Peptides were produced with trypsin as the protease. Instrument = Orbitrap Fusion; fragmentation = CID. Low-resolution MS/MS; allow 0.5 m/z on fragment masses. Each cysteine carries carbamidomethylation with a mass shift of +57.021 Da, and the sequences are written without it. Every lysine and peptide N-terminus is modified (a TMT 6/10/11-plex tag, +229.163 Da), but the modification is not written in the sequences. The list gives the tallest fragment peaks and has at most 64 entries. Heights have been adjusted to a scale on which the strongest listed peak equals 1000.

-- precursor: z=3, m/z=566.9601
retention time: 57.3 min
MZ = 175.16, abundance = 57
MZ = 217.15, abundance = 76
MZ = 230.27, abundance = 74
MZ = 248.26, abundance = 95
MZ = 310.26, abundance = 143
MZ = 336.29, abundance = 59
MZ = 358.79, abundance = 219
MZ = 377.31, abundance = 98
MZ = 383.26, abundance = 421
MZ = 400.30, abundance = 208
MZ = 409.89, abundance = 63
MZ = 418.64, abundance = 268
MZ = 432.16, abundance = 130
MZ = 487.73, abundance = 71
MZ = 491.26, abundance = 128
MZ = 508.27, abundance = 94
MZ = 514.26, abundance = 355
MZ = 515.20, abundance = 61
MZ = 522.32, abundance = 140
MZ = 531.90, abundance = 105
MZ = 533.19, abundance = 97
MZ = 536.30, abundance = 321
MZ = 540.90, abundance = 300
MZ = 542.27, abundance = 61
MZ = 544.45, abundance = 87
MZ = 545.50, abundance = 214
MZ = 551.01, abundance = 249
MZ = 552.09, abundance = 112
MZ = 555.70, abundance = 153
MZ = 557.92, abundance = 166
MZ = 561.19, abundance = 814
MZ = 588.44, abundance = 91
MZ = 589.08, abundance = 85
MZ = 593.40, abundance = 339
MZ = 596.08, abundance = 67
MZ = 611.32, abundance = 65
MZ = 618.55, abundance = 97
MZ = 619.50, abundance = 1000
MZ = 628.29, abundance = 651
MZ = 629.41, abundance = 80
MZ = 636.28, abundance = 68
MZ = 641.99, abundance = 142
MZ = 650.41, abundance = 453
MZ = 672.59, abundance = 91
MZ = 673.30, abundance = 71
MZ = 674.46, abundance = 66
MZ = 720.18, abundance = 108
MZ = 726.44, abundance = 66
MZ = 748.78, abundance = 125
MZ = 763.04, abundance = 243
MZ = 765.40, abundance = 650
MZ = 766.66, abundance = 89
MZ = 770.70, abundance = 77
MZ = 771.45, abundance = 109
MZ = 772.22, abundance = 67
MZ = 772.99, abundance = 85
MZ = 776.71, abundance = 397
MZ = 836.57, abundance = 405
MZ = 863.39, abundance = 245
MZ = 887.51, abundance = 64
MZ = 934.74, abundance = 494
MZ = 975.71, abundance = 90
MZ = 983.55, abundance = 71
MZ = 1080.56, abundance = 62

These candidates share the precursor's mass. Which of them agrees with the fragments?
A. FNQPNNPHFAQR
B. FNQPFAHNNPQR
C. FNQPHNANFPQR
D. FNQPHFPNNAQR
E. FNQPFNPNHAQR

Answer: B

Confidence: 0.99
Annotated peaks: 175.16: y1; 377.31: b1; 383.26: y6^2+; 400.30: y3; 409.89: y7-H2O^2+; 418.64: y7^2+; 491.26: b2; 514.26: y4; 515.20: y4 M+1; 536.30: b7^2+; 540.90: y9^2+; 561.19: precursor-H2O^3+; 593.40: b8^2+; 611.32: y5-NH3; 619.50: b3; 628.29: y5; 629.41: y5 M+1; 650.41: b9^2+; 763.04: b11^2+; 765.40: y6; 836.57: y7; 863.39: b5; 934.74: b6; 983.55: y8; 1080.56: y9